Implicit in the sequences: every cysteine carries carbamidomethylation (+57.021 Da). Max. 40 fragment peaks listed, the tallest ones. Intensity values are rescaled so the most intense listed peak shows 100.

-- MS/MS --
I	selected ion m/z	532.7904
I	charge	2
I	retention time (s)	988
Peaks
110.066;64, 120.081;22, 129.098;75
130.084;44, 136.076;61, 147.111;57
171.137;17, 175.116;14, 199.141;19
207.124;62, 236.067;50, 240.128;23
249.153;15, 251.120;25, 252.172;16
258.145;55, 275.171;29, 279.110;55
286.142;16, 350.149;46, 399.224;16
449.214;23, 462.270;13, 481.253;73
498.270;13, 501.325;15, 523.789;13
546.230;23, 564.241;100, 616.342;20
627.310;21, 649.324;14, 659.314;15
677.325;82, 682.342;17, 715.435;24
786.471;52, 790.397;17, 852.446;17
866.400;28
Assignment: [Delta:H(2)C(2)]-DHAVDLIQK
Confidence: 0.90
Competing matches: n/a
Theoretical neutral mass: 1063.5662 Da
Precursor mass error: +0.0 ppm
Neutral mass: 1063.566 Da
Annotated peaks: b5 at 564.24, b6 at 677.33, y1 at 147.11, b2 at 279.11, y2-NH3 at 258.15, y7 at 786.47, b3 at 350.15, y1-NH3 at 130.08, y2 at 275.17, y6 at 715.44, b5-H2O at 546.23, b4 at 449.21, int. AVD at 286.14, int. AVDL at 399.22, b6-H2O at 659.31, y8^2 at 462.27, p-H2O^2 at 523.79

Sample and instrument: The sample was sourced from Homo sapiens. Conditions of this sample: material: amniotic fluid. Peptides were generated by digestion with trypsin. Run on Orbitrap Exploris 480.